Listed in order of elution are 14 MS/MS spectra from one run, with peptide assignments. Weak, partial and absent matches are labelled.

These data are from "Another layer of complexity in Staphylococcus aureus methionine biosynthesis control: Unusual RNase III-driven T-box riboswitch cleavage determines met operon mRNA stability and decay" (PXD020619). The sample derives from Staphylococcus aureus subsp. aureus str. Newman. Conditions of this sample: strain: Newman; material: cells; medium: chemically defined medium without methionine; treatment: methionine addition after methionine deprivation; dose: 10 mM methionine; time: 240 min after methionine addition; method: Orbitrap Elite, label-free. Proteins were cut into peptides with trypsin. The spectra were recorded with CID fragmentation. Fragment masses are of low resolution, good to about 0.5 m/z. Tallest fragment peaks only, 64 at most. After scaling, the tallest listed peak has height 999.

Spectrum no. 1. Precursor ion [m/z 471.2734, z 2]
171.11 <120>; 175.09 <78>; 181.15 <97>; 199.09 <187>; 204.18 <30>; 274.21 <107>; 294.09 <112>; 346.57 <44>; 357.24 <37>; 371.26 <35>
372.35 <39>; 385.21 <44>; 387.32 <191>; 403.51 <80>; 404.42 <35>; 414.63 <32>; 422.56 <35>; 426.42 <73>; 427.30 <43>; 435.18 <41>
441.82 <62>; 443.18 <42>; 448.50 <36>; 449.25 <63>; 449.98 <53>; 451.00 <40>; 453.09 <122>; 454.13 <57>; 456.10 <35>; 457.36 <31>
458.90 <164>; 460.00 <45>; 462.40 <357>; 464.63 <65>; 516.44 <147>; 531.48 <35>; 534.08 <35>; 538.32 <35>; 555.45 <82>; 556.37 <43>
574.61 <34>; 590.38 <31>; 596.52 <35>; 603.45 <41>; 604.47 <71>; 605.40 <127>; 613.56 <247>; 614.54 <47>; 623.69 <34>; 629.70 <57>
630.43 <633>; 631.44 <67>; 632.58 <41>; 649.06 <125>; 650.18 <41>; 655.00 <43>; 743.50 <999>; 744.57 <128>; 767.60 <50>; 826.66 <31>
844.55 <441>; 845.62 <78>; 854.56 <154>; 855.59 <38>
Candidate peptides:
* PTINQ(+0.98)LVR, strong
Formula: C41H72N12O13
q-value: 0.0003
Annotated peaks: 743.50 -> y(6)+, 630.43 -> y(5)+, 844.55 -> y(7)+, 462.40 -> precursor-H2O++, 387.32 -> y(3)+, 199.09 -> b(2)+, 516.44 -> y(4)+, 744.57 -> y(6)+ 13C, 171.11 -> a(2)+, 294.09 -> b(3)-H2O+, 274.21 -> y(2)+, 181.15 -> b(2)-H2O+, 555.45 -> b(5)+, 175.09 -> y(1)+, 845.62 -> y(7)+ 13C, 426.42 -> b(4)+, 631.44 -> y(5)+ 13C, 767.60 -> b(7)+, 538.32 -> b(5)-NH3+

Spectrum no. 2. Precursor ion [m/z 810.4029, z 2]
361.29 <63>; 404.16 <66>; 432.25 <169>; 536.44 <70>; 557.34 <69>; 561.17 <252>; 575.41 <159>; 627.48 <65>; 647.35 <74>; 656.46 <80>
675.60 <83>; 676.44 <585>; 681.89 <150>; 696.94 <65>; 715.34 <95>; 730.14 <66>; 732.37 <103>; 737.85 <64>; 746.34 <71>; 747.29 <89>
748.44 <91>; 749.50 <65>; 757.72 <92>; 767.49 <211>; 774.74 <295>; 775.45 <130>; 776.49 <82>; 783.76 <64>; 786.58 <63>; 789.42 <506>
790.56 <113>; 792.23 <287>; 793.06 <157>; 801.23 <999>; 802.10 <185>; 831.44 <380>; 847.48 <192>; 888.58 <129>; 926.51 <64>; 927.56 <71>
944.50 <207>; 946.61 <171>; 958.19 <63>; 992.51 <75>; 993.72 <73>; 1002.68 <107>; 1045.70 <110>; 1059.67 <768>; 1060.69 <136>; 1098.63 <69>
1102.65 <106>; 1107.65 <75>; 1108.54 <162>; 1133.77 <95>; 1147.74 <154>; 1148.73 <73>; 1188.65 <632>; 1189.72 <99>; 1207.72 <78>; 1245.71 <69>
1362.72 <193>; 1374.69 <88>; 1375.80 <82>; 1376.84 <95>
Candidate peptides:
* (+57.02)-SGVMEGNVITAEEVK, weak
* SGVM(+57.02)EGNVITAEEVK, very weak
Annotated peaks under the best match: 801.23 -> precursor-H2O++, 1059.67 -> y(10)+, 1188.65 -> y(11)+, 676.44 -> y(6)+, 789.42 -> y(7)+, 831.44 -> b(8)+, 561.17 -> b(5)+, 944.50 -> b(9)+, 432.25 -> b(4)+, 575.41 -> y(5)+, 1060.69 -> y(10)+ 13C, 888.58 -> y(8)+, 790.56 -> y(7)+ 13C, 1045.70 -> b(10)+, 1002.68 -> y(9)+, 732.37 -> b(7)+, 1189.72 -> y(11)+ 13C, 715.34 -> b(7)-NH3+, 1374.69 -> b(13)+, 1375.80 -> b(13)+ 13C, 927.56 -> b(9)-NH3+, 1098.63 -> b(11)-H2O+, 1245.71 -> b(12)+, 557.34 -> y(5)-H2O+, 404.16 -> a(4)+, 926.51 -> b(9)-H2O+

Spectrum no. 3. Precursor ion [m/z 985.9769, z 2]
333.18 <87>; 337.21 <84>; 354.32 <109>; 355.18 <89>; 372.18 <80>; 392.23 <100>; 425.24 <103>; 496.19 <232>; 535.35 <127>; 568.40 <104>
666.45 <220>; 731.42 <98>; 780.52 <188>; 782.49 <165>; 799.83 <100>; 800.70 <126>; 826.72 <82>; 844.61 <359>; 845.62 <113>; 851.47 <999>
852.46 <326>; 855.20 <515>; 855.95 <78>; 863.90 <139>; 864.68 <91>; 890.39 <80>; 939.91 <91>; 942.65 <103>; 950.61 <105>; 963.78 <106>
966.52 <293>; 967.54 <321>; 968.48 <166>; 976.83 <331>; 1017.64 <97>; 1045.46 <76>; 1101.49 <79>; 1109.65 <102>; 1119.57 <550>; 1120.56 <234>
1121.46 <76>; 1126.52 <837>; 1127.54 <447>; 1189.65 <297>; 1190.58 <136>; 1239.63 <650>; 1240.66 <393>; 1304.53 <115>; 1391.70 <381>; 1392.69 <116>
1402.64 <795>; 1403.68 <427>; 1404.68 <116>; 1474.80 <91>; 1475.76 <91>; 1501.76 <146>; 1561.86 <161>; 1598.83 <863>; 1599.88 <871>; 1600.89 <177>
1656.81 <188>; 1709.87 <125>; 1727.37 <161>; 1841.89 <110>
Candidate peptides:
* KDQPVYLC(+57.02)DANGIASYR as its M+1 isotope, very strong
Formula: C85H132N24O28S
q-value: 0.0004
Annotated peaks: 851.47 -> y(8)+, 1599.88 -> y(14)+ 13C, 1598.83 -> y(14)+, 1126.52 -> y(10)+, 1402.64 -> y(12)+, 1239.63 -> y(11)+, 1119.57 -> b(9)+, 1127.54 -> y(10)+ 13C, 1403.68 -> y(12)+ 13C, 1240.66 -> y(11)+ 13C, 844.61 -> b(7)+, 976.83 -> precursor-H2O++, 852.46 -> y(8)+ 13C, 966.52 -> y(9)+, 1120.56 -> b(9)+ 13C, 496.19 -> y(4)+, 666.45 -> y(6)+, 780.52 -> y(7)+, 1501.76 -> y(13)+, 863.90 -> y(15)++, 1709.87 -> y(15)-NH3+, 1304.53 -> b(11)+, 845.62 -> b(7)+ 13C, 1841.89 -> y(16)+, 354.32 -> b(3)-H2O+, 568.40 -> b(5)+, 425.24 -> y(3)+, 731.42 -> b(6)+, 1475.76 -> b(13)+ 13C, 1474.80 -> b(13)+, 372.18 -> b(3)+, 1101.49 -> b(9)-H2O+

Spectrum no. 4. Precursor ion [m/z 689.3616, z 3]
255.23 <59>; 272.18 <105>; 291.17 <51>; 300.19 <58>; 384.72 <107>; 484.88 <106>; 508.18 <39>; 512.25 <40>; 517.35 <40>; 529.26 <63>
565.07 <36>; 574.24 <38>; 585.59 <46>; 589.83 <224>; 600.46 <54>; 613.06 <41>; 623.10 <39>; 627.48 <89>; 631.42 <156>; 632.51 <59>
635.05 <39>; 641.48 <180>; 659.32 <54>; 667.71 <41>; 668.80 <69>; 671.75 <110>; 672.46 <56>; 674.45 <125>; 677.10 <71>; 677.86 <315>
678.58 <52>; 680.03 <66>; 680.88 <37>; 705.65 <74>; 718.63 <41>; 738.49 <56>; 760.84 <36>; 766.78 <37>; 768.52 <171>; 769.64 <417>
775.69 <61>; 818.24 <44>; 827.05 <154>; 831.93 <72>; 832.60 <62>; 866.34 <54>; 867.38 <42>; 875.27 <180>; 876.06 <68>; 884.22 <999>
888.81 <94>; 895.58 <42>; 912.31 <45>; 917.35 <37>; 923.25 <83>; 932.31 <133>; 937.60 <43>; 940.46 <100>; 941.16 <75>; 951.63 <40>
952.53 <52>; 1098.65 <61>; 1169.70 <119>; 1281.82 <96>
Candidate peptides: unassigned

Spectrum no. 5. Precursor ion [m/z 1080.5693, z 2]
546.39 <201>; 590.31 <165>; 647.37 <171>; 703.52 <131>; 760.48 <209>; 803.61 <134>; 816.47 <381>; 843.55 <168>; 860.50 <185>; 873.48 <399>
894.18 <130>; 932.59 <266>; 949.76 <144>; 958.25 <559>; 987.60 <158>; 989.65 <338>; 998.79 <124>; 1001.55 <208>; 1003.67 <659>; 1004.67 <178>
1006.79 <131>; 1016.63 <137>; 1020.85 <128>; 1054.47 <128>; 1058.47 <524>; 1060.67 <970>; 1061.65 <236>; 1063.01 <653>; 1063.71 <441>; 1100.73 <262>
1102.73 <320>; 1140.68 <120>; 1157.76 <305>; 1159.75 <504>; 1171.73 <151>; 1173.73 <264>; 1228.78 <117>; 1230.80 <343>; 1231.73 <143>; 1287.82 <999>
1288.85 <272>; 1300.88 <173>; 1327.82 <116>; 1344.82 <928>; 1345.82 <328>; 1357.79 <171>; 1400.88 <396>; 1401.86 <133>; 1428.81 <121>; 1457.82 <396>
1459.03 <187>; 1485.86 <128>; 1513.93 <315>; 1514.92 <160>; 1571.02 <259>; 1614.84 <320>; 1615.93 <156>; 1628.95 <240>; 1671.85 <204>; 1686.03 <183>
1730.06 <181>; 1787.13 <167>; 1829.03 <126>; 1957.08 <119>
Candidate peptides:
* MNKTDLINAVAEQADLTK(+57.02)K, weak
* MNKTDLINAVAEQADLTKK(+57.02), very weak
Annotated peaks under the best match: 1060.67 -> y(9)+, 1344.82 -> y(12)+, 958.25 -> y(17)++, 1159.75 -> y(10)+, 1457.82 -> y(13)+, 816.47 -> b(7)+, 1230.80 -> y(11)+, 989.65 -> y(8)+, 1345.82 -> y(12)+ 13C, 1614.84 -> b(15)+, 1100.73 -> b(10)+, 1571.02 -> y(14)+, 1061.65 -> y(9)+ 13C, 1001.55 -> b(9)+, 546.39 -> y(4)+, 860.50 -> y(7)+, 1686.03 -> y(15)+, 1300.88 -> b(12)+, 843.55 -> y(7)-NH3+ or y(15)++, 1787.13 -> y(16)+, 590.31 -> b(5)+, 1615.93 -> b(15)+ 13C, 1171.73 -> b(11)+, 1231.73 -> y(11)+ 13C, 703.52 -> b(6)+, 894.18 -> y(16)++, 1829.03 -> b(17)+, 1428.81 -> b(13)+, 1327.82 -> y(12)-NH3+

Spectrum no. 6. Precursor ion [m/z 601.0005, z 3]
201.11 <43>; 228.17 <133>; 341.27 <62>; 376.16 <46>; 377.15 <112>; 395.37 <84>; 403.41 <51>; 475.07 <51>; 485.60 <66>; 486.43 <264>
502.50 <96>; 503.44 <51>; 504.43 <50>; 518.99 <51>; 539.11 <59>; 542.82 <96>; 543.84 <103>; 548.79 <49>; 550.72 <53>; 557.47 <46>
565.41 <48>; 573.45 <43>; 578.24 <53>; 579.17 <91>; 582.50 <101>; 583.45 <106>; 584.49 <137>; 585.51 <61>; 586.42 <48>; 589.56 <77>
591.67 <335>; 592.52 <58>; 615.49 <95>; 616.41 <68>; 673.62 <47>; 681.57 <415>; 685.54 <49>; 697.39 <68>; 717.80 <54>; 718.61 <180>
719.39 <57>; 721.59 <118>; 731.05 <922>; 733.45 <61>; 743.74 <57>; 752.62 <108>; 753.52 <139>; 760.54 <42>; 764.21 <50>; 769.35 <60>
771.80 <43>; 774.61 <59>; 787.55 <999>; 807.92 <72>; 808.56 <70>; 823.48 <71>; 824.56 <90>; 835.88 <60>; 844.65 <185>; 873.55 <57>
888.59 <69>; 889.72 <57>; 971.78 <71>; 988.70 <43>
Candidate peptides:
* LNIVNQGLLDPEK(+57.02)YK, very weak
* LNIVNQGLLDPE(+57.02)KYK, very weak
* LNIVNQGLLDPEKYK(+57.02), very weak
Annotated peaks under the best match: 787.55 -> y(13)++, 731.05 -> y(12)++, 681.57 -> y(11)++, 844.65 -> y(14)++, 228.17 -> b(2)+, 615.49 -> y(10)-H2O++, 341.27 -> b(3)+

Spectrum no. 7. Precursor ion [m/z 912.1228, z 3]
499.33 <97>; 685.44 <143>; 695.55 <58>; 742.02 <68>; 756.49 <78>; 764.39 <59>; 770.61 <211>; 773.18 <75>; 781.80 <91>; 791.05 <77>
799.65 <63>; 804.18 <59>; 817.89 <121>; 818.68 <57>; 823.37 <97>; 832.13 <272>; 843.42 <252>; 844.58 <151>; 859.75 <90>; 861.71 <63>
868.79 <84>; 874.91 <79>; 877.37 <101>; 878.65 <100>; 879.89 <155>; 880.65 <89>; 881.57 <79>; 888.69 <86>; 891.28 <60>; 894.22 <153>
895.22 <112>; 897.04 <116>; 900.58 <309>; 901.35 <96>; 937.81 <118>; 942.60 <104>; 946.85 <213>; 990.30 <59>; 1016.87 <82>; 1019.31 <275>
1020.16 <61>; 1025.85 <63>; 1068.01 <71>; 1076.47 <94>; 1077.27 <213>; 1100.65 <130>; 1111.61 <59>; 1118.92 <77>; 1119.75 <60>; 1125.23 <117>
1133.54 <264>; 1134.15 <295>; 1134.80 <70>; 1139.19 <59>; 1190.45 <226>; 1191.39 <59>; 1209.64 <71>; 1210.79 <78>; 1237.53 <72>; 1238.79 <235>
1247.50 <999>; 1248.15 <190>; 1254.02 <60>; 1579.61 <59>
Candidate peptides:
* LQNLNDYDLTH(+57.02)LHSAVSAGEPLNR, weak
* LQNLNDYDLTHLH(+57.02)SAVSAGEPLNR, very weak
Annotated peaks under the best match: 1247.50 -> y(22)++, 1019.31 -> y(18)++, 832.13 -> y(22)+++, 1133.54 -> y(20)++, 843.42 -> y(8)+ or b(7)-H2O+, 1190.45 -> y(21)++, 946.85 -> b(16)++, 879.89 -> y(16)++, 685.44 -> y(6)+, 1100.65 -> y(11)+, 817.89 -> b(13)++, 937.81 -> y(17)++ or b(16)-H2O++, 897.04 -> b(15)++, 942.60 -> y(9)+, 499.33 -> y(4)+, 823.37 -> y(15)++, 1076.47 -> y(19)++, 756.49 -> y(7)+, 773.18 -> y(14)++, 861.71 -> b(14)++, 1025.85 -> b(18)++, 990.30 -> b(17)++

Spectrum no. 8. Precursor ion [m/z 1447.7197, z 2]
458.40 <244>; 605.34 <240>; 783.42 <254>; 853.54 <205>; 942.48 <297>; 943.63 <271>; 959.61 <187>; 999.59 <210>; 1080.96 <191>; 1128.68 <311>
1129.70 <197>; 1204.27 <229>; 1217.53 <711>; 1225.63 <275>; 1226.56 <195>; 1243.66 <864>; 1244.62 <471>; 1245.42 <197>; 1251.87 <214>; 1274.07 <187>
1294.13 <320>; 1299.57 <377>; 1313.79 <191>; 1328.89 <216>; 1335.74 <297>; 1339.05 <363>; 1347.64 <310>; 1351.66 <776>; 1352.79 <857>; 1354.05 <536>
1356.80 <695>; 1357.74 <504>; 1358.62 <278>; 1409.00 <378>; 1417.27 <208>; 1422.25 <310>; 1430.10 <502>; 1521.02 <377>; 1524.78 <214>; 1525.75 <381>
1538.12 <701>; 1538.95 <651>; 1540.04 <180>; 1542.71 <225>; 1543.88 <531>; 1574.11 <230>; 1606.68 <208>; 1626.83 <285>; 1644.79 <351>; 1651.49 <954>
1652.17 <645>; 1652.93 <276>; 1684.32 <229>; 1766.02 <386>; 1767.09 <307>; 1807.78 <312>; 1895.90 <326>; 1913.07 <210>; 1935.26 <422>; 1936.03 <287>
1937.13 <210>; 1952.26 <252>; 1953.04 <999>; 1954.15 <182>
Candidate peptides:
* AILYHNTEGEDISVTYQ(+0.98)QLIEQSNK, moderate
* AILYHN(+0.98)TEGEDISVTYQQLIEQSNK, very weak
* AILYHNTEGEDISVTYQQLIEQSN(+0.98)K, very weak
Annotated peaks under the best match: 1953.04 -> y(17)+, 1243.66 -> b(11)+, 1352.79 -> y(11)+, 1217.53 -> y(21)++, 1356.80 -> b(12)+, 1652.17 -> y(14)+, 1357.74 -> b(12)+ 13C, 1244.62 -> b(11)+ 13C, 1299.57 -> y(22)++, 1895.90 -> y(16)+, 1128.68 -> b(10)+, 942.48 -> b(8)+, 1335.74 -> y(11)-NH3+, 1626.83 -> b(15)-NH3+, 1225.63 -> b(11)-H2O+, 458.40 -> y(4)-H2O+, 605.34 -> y(5)+, 1542.71 -> b(14)+, 1524.78 -> b(14)-H2O+, 1251.87 -> y(10)+, 999.59 -> b(9)+, 1129.70 -> b(10)+ 13C, 959.61 -> y(8)+, 1954.15 -> y(17)+ 13C

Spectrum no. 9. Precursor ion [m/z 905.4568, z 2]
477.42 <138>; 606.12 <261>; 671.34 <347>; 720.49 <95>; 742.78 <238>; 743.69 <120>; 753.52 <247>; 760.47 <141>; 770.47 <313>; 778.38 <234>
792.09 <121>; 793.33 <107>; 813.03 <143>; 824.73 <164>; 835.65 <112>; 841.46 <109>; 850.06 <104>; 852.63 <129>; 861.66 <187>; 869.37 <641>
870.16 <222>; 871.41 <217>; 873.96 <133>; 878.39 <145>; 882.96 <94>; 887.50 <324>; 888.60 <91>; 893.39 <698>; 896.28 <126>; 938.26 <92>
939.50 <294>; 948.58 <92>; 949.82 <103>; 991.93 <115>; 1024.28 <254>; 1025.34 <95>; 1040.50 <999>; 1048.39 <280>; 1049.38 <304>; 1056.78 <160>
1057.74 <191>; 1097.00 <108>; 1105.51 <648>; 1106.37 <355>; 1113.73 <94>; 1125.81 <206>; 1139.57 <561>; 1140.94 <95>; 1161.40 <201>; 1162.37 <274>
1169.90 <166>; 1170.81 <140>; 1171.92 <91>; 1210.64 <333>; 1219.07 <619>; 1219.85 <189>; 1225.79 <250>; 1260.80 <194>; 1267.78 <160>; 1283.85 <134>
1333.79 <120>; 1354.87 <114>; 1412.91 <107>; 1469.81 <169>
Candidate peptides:
* (+57.02)-ALVDSGAVTDAYIQAMK, moderate
Annotated peaks: 1040.50 -> y(9)+, 1139.57 -> y(10)+, 671.34 -> b(7)+, 1210.64 -> y(11)+, 770.47 -> b(8)+, 939.50 -> y(8)+, 606.12 -> y(11)++, 753.52 -> y(6)+, 871.41 -> b(9)+, 1469.81 -> y(14)+, 1267.78 -> y(12)+, 1333.79 -> b(13)+, 841.46 -> y(16)++

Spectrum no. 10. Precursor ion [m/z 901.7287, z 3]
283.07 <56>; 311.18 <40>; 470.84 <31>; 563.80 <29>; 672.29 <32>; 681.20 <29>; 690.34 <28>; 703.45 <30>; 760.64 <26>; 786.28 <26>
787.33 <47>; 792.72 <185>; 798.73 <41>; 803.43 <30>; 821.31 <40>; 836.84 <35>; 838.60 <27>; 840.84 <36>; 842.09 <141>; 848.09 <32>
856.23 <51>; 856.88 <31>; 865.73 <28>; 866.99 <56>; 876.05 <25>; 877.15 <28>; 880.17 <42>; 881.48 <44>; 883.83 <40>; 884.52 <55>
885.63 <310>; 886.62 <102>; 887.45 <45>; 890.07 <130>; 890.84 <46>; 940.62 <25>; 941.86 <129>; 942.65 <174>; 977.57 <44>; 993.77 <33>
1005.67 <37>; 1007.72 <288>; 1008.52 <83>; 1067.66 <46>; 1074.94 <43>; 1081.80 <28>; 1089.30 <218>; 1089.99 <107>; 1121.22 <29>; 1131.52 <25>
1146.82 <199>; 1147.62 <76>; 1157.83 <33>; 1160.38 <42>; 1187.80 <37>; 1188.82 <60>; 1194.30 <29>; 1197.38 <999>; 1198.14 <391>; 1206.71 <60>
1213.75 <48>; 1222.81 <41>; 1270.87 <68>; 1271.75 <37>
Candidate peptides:
* YFTDYMLSYDYDADKGWH(+57.02)DLK, very weak
* YFTDYMLSYDYDADK(+57.02)GWHDLK, very weak
* YFTDYMLSYDYDADKGWHD(+57.02)LK, very weak
Annotated peaks under the best match: 1197.38 -> y(19)++, 885.63 -> y(14)++, 1007.72 -> y(16)++, 1089.30 -> y(17)++, 1146.82 -> y(18)++, 792.72 -> y(19)-H2O+++ or y(19)-NH3+++, 842.09 -> y(13)++, 941.86 -> y(15)++, 283.07 -> a(2)+, 821.31 -> b(6)+, 311.18 -> b(2)+, 690.34 -> b(5)+, 940.62 -> y(7)+

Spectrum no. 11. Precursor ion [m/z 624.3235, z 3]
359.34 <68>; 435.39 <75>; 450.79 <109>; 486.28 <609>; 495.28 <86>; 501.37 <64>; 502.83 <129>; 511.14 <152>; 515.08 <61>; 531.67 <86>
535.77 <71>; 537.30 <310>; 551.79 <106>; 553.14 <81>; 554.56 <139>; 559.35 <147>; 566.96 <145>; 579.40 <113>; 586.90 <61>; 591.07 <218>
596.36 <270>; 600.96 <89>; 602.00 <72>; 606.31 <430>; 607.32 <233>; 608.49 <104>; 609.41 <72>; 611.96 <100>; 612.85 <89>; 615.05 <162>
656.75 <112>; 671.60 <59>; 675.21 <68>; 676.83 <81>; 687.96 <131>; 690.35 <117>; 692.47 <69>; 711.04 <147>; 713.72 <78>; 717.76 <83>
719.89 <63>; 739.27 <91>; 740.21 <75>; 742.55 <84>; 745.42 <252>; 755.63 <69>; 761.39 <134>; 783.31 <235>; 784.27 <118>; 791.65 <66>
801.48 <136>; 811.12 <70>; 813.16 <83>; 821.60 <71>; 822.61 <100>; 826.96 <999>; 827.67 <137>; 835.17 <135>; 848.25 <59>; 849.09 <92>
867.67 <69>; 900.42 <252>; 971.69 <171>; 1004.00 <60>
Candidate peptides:
* (+57.02)-VVEAESEVPLAMAEALR, very weak
* VVEAESE(+57.02)VPLAMAEALR, very weak
Annotated peaks under the best match: 486.28 -> y(9)++, 900.42 -> b(8)+, 971.69 -> y(9)+, 559.35 -> y(5)+, 801.48 -> b(7)+, 761.39 -> y(7)+, 690.35 -> y(6)+, 656.75 -> b(12)++, 450.79 -> b(8)++, 849.09 -> b(16)++ or y(16)-H2O++, 535.77 -> y(10)++, 692.47 -> b(13)++, 359.34 -> y(3)+

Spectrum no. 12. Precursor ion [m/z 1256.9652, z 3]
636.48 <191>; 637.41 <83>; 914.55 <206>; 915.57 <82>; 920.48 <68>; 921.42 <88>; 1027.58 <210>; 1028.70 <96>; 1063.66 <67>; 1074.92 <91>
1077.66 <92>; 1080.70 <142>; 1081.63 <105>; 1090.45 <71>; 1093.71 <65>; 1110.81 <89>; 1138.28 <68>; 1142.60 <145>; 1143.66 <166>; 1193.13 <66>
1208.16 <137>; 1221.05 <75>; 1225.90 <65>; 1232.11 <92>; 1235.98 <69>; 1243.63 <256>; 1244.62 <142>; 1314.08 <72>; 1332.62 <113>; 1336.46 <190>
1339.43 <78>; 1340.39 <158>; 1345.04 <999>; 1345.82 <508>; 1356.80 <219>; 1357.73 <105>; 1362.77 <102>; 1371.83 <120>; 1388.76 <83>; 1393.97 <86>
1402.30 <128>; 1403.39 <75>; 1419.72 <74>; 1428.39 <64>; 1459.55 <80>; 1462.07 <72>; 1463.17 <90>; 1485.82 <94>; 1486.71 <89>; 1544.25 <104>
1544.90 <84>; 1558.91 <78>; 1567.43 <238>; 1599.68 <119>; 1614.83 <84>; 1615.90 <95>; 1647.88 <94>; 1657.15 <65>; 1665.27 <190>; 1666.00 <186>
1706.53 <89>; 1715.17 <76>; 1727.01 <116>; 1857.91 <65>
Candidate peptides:
* LNIVNQGLLDPEKYKN(+0.98)ANEEELTDIYDFVQSR, weak
* LNIVNQGLLDPEKYKNAN(+0.98)EEELTDIYDFVQSR, very weak
Annotated peaks under the best match: 1345.04 -> y(22)++, 1243.63 -> y(10)+, 1567.43 -> b(27)++, 1356.80 -> y(11)+, 1027.58 -> y(8)+, 914.55 -> y(7)+, 636.48 -> y(5)+, 1665.27 -> y(28)++, 1143.66 -> y(29)+++, 1142.60 -> y(9)+, 1244.62 -> y(10)+ 13C, 1080.70 -> b(10)+, 1371.83 -> b(24)++, 1357.73 -> y(11)+ 13C, 1081.63 -> b(10)+ 13C, 1544.25 -> y(26)++, 1362.77 -> b(24)-H2O++, 1028.70 -> y(8)+ 13C, 1615.90 -> y(13)+ 13C, 1485.82 -> y(12)+, 1232.11 -> y(20)++, 1110.81 -> y(28)+++, 1486.71 -> y(12)+ 13C, 921.42 -> b(16)++, 1393.97 -> y(23)-H2O++, 1614.83 -> y(13)+, 637.41 -> y(5)+ 13C, 915.57 -> y(7)+ 13C, 1459.55 -> y(24)++, 1715.17 -> y(29)++, 1063.66 -> b(10)-NH3+, 1857.91 -> y(15)+, 1428.39 -> b(25)++

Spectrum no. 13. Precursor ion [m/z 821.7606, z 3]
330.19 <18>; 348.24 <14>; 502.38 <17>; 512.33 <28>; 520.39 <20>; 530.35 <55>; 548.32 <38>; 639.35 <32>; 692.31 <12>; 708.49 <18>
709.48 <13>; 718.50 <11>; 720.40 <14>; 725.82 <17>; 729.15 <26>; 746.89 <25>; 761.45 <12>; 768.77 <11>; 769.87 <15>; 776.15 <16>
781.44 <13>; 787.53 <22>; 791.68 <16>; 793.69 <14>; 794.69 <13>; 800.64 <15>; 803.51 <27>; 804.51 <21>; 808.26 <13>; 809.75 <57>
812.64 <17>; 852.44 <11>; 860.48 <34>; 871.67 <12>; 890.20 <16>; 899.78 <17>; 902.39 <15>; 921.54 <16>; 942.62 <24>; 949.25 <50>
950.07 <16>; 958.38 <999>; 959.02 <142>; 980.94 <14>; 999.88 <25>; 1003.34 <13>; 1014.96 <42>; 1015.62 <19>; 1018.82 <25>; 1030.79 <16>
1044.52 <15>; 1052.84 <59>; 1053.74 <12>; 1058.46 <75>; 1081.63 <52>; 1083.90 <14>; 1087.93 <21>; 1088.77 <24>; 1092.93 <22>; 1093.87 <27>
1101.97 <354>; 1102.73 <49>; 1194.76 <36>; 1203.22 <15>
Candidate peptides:
* FLSSLPVGGIGLDFVHDN(+0.98)GYNLK, weak
* FLSSLPVGGIGLDFVHDNGYN(+0.98)LK, very weak
* FLSSLPVGGLGLDFVHDNGYN(+0.98)LK, very weak
Annotated peaks under the best match: 958.38 -> y(18)++, 1101.97 -> y(21)++, 1058.46 -> y(20)++, 1014.96 -> y(19)++, 548.32 -> b(5)+, 860.48 -> y(16)++, 803.51 -> y(14)++, 746.89 -> y(13)++

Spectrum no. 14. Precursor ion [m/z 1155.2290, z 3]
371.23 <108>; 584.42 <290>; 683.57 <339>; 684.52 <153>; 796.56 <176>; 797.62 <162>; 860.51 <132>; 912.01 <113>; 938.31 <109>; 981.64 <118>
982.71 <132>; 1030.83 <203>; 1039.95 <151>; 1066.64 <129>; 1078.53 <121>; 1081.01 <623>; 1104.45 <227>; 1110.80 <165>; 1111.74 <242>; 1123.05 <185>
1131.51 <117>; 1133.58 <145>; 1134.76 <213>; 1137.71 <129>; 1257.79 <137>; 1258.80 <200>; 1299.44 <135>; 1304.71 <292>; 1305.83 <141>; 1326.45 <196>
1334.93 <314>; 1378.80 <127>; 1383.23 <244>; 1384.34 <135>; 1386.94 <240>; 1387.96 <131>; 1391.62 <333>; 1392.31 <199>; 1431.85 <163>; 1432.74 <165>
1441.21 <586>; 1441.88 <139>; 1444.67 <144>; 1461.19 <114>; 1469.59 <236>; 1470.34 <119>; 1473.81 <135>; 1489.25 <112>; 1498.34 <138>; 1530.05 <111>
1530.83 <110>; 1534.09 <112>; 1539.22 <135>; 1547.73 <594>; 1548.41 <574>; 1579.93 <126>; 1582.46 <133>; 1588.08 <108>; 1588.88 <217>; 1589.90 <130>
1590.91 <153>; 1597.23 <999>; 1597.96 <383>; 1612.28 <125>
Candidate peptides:
* (+57.02)-GQYGDVHIEFTPNETGAGFEFENAIVGGVVPR, weak
* GQYGDVH(+57.02)IEFTPNETGAGFEFENAIVGGVVPR, very weak
* GQYGD(+57.02)VHIEFTPNETGAGFEFENAIVGGVVPR, very weak
* GQYGDVHIE(+57.02)FTPNETGAGFEFENAIVGGVVPR, very weak
Annotated peaks under the best match: 1597.23 -> b(30)++, 1081.01 -> y(21)++, 683.57 -> y(7)+, 1391.62 -> b(25)++, 1334.93 -> b(24)++, 1304.71 -> b(11)+, 584.42 -> y(6)+, 1386.94 -> y(13)+, 1469.59 -> b(27)++, 796.56 -> y(8)+, 1110.80 -> y(11)+, 1431.85 -> b(26)-H2O++, 684.52 -> y(7)+ 13C, 1590.91 -> y(15)+, 1305.83 -> b(11)+ 13C, 1257.79 -> y(12)+, 1299.44 -> b(23)++, 1387.96 -> y(13)+ 13C, 981.64 -> y(10)+, 1131.51 -> y(22)++, 1530.05 -> y(29)++, 1588.08 -> b(30)-H2O++, 371.23 -> y(3)+